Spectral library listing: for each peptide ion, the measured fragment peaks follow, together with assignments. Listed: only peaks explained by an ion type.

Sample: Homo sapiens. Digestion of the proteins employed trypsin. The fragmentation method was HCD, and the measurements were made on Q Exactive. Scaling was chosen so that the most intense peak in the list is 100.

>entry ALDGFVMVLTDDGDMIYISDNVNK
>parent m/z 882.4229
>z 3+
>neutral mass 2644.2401
      Mass   Relative        ion
   244.130         11    y2-NH3+
   261.156         47        y2+
   288.084         11 internal-DDG
   304.164         24 internal-GFV
   317.109         28 internal-SDN
   320.124         27 internal-DGF
   360.227         11        y3+
   403.112         16 internal-DDGD
   416.178         22 internal-SDNV
   419.193         16 internal-DGFV
   474.271         30        y4+
   476.255         14        a5+
   504.245         18        b5+
   589.295         29        y5+
   603.320         18        b6+
   676.327         97        y6+
   734.356         23        b7+
   789.413         59        y7+
   833.424         21        b8+
   952.475        100        y8+
ID confidence: 0.99